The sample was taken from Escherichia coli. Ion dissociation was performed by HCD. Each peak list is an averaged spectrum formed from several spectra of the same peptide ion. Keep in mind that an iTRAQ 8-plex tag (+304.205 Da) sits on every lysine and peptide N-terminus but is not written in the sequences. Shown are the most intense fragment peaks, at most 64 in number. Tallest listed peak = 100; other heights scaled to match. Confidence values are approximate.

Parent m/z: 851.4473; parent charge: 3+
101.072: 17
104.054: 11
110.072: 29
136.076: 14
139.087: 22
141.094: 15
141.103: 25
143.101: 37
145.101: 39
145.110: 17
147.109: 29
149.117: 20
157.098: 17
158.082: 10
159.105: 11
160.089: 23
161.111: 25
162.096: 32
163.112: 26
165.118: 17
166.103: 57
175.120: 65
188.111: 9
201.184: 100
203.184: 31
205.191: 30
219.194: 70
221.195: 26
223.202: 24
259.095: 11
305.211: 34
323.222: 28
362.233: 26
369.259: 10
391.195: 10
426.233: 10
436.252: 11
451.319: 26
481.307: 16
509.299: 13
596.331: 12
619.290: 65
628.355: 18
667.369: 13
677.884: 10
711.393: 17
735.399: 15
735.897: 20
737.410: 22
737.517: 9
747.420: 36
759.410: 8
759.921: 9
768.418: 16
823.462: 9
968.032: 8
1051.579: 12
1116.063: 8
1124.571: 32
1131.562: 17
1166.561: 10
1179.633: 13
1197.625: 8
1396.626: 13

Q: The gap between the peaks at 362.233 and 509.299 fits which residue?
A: Here the gap is 147.066, a match for phenylalanine (F) with its residue mass of 147.068.

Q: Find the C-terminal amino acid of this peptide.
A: R, that is, arginine.

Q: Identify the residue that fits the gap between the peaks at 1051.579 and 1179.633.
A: A gap of 128.054 fits glutamine (Q), residue mass 128.059.

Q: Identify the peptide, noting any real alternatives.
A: GFSATTFDELQKPMSER
Reliability: very high
Other possibilities: none

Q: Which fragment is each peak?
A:
mz,ion
175.120,y1
619.290,y5
305.211,intact tag
362.233,b1
101.072,imm Q
1131.562,b8
711.393,y9^2
481.307,a2
768.418,b5
667.369,b4
509.299,b2
1179.633,y7
596.331,b3
1051.579,y6
104.054,imm M
391.195,y3
1116.063,b15-18^2